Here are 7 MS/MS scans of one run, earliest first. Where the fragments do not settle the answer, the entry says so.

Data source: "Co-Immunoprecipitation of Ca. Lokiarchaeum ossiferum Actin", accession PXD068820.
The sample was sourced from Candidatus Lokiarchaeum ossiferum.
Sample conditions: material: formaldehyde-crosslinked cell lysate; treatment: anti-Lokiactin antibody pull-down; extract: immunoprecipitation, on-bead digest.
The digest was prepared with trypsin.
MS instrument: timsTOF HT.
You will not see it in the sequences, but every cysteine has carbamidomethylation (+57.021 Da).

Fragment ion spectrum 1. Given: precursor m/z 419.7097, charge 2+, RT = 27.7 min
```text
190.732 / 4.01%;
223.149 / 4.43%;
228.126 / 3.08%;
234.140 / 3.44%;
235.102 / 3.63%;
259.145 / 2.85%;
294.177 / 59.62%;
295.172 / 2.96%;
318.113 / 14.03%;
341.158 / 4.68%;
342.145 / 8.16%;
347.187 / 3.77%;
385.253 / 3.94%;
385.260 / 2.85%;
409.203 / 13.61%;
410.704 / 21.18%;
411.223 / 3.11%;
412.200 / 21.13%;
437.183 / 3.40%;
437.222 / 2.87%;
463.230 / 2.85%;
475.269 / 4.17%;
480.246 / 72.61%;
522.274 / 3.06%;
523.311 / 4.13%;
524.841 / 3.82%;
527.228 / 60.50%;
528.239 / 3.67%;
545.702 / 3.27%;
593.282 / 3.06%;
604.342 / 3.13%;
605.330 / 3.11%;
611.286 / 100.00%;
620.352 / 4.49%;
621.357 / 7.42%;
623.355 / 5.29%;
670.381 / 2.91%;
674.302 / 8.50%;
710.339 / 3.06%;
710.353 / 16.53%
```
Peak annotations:
294.177: y2
318.113: int MAD
341.158: b3-H2O
342.145: b3-NH3
409.203: y3
410.704: p-H2O++
412.200: b4-H2O
480.246: y4
527.228: b5-H2O
593.282: y5-H2O
611.286: y5
674.302: b6-H2O
710.353: y6
Candidates, best first:
1. QVMADFK: confident, 99%
PTMs: none
Chemical formula: C37H59N9O11S
Calculated mass: 837.4055 Da
Mass error: -0.7 ppm
Bond coverage: 5 of 6
Protein's organism: Candidatus Lokiarchaeum
Measured neutral mass: 837.405 Da

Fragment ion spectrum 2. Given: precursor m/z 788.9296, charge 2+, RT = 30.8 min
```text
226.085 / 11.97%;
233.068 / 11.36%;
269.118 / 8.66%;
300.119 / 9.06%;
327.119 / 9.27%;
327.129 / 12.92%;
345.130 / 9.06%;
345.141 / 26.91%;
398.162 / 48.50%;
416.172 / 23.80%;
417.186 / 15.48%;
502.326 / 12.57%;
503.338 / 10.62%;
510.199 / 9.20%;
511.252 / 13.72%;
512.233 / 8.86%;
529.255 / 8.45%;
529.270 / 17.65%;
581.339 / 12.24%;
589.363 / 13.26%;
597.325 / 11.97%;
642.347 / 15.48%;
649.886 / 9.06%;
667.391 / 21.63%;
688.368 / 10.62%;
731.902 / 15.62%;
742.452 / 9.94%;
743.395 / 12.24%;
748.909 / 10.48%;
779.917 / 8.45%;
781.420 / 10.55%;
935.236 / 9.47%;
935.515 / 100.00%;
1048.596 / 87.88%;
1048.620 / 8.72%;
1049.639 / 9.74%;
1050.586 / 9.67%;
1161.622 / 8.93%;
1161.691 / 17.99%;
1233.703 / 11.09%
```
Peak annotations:
226.085: b2-H2O
327.129: b3-H2O
345.141: b3
398.162: b4-H2O
416.172: b4
502.326: y5
511.252: b5-H2O
512.233: b5-NH3
529.255: b5
581.339: y12++
589.363: y6
642.347: b6
667.391: y14++
731.902: y15++
743.395: b7
779.917: p-H2O++
935.515: y10
1048.596: y11
1161.691: y12
Candidates, best first:
1. NETALITGSTSGIGKK: confident, 99%
PTMs: none
Chemical formula: C66H117N19O25
Calculated mass: 1575.8468 Da
Mass error: -1.4 ppm
Bond coverage: 9 of 15
Protein's organism: Candidatus Lokiarchaeum
Measured neutral mass: 1575.845 Da

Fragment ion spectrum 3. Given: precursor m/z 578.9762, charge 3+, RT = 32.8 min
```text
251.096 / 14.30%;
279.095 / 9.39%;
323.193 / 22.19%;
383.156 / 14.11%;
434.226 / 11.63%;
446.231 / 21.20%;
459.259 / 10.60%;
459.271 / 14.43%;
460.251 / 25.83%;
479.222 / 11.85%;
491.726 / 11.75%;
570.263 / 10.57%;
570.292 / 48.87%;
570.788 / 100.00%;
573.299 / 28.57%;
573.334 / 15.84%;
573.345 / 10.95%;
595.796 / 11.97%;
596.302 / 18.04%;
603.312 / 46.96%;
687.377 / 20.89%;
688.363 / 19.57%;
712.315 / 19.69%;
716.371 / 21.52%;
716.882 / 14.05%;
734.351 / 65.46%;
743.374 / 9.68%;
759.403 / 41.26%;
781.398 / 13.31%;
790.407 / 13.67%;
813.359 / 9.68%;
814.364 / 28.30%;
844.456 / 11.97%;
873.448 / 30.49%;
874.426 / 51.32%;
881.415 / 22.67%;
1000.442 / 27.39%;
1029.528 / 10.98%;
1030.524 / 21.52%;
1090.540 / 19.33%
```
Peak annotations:
323.193: y5++
446.231: y7++
573.299: p-NH3+++
595.796: y10++
716.371: y12++
743.374: y6-NH3
844.456: b7
873.448: y7-H2O
874.426: y7-NH3
1090.540: b9
Candidates, best first:
1. FRQLAVEMDNTVRR: probable, 90%
PTMs: none
Chemical formula: C73H123N25O22S
Calculated mass: 1733.8995 Da
Mass error: +4.2 ppm
Bond coverage: 4 of 13
Protein's organism: Candidatus Lokiarchaeum
Measured neutral mass: 1733.907 Da

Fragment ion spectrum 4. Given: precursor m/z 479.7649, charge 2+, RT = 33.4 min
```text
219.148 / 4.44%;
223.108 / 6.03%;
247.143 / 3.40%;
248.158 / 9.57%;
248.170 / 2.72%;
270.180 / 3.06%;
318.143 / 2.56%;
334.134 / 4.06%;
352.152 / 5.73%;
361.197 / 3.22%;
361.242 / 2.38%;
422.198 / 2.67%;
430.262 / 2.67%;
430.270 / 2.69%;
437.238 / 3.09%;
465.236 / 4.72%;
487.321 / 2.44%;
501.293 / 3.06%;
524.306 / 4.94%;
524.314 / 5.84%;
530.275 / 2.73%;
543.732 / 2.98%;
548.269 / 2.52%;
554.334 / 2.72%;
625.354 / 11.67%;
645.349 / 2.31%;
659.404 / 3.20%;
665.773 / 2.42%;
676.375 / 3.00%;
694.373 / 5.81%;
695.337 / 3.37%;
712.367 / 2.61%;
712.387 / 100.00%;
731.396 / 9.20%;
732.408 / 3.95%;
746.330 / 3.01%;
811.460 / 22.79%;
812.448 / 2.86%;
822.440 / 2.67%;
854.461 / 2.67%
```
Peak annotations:
219.148: a2
247.143: b2
248.158: y2
352.152: int STY
361.242: y3
465.236: int STYL
524.306: y4
625.354: y5
694.373: y6-H2O
712.387: y6
811.460: y7
Candidates, best first:
1. FVSTYLTK: confident, 99%
PTMs: none
Chemical formula: C46H71N9O13
Calculated mass: 957.5171 Da
Mass error: -2.0 ppm
Bond coverage: 6 of 7
Protein's organism: Candidatus Lokiarchaeum
Measured neutral mass: 957.515 Da

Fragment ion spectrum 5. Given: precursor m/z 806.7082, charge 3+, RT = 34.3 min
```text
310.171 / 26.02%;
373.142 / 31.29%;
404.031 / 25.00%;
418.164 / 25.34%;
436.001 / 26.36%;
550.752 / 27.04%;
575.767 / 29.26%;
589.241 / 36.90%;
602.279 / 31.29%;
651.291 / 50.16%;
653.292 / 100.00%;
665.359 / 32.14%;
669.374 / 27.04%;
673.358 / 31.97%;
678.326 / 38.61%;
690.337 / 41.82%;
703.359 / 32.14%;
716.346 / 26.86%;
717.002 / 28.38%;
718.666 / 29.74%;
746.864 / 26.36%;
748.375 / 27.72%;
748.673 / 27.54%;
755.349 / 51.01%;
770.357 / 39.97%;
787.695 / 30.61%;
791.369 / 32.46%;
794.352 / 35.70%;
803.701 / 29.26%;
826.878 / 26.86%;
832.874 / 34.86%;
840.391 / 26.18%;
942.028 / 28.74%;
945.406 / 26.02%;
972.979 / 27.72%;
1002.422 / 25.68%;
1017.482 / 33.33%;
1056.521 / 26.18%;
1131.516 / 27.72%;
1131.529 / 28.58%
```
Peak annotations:
310.171: y2
602.279: y4
653.292: b12++
787.695: y19+++
840.391: b15++
1131.516: y18++
Candidates, best first:
1. GVDSSQHDTIHQNFLHEYYK: probable, 90%
PTMs: none
Chemical formula: C107H152N30O35
Calculated mass: 2417.1036 Da
Mass error: -0.4 ppm
Bond coverage: 6 of 19
Protein's organism: Candidatus Lokiarchaeum
Measured neutral mass: 2417.103 Da

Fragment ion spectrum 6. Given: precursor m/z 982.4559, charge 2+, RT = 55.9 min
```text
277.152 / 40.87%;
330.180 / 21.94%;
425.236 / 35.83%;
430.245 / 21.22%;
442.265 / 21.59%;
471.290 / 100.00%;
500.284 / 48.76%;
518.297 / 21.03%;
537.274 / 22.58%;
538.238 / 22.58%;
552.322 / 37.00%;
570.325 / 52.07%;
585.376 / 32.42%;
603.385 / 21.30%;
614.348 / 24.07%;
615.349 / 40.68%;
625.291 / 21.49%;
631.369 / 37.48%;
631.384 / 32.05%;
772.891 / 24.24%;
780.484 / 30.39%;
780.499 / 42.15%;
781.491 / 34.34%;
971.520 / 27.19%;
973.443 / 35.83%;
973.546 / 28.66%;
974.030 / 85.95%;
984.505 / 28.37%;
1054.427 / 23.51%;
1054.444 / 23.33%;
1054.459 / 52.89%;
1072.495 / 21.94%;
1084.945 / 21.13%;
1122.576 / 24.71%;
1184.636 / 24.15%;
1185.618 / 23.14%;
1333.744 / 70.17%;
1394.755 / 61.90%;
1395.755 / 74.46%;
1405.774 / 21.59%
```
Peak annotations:
277.152: b2
538.238: y4
973.443: p-H2O++
1054.459: y9
Candidates, best first:
1. YLIYEDITQSAEMMEK: possible, 60%
2. other: possible, 40%
Measured neutral mass: 1962.897 Da

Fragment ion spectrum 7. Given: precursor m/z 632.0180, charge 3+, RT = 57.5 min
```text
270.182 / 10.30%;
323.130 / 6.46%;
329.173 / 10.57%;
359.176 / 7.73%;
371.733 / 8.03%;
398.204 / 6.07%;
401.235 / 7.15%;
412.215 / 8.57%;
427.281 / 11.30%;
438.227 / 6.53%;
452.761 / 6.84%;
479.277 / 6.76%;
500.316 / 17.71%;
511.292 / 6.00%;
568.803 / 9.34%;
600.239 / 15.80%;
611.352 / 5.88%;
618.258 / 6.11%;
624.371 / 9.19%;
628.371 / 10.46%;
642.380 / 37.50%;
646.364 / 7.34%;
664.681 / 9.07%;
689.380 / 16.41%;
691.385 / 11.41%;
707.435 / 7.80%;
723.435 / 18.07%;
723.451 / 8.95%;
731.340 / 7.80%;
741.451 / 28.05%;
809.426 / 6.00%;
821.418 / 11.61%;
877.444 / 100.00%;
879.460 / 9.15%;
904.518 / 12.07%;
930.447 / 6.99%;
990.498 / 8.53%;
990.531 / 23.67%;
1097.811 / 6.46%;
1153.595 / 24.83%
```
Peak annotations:
412.215: b4-H2O
511.292: b5-H2O
624.371: b6-H2O
642.380: b6
689.380: y6
723.435: b7-H2O
741.451: b7
877.444: y8
904.518: b8
990.531: y9
1153.595: y10
Candidates, best first:
1. LQSTVIVYLGMDNTVIK: probable, 90%
PTMs: none
Chemical formula: C85H144N20O26S
Calculated mass: 1893.0281 Da
Mass error: +2.1 ppm
Bond coverage: 5 of 16
Protein's organism: Candidatus Lokiarchaeum
Measured neutral mass: 1893.032 Da